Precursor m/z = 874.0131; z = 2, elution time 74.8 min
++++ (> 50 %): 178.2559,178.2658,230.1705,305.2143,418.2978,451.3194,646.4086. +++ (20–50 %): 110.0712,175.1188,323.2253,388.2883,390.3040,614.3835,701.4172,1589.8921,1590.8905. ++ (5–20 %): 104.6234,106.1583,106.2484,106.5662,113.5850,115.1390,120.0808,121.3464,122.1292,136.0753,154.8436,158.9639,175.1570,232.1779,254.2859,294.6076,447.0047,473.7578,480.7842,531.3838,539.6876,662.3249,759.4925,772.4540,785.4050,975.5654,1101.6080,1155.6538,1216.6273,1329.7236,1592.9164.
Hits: {"[TMTpro]-ILDLDTASYK[TMTpro]": "99%"}
Modified residues: a TMTpro tag on the N-terminus and a TMTpro tag on K10
Bond coverage: 8 of 9
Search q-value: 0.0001
Species: Mus musculus
Residues whose order the peaks leave open: D5-T6
Assigned peaks:
| m/z | ion |
|---|---|
| 136.0753 | imm. Y |
| 305.2143 | cleaved tag |
| 390.3040 | a1 |
| 418.2978 | b1 |
| 451.3194 | y1 |
| 531.3838 | b2 |
| 614.3835 | y2 |
| 646.4086 | b3 |
| 701.4172 | y3 |
| 759.4925 | b4 |
| 772.4540 | y4 |
| 975.5654 | b6 |
| 1101.6080 | y7 |
| 1216.6273 | y8 |
| 1329.7236 | y9 |

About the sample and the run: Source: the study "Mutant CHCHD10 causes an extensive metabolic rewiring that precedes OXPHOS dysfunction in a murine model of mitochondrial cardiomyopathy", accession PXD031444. Material from Mus musculus was analysed. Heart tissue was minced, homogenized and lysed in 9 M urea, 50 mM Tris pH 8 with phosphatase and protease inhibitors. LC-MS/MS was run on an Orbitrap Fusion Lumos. Recorded for this sample: material: heart. Peptides were generated by digestion with trypsin. The spectra come from Orbitrap Fusion Lumos, and fragmentation was by HCD.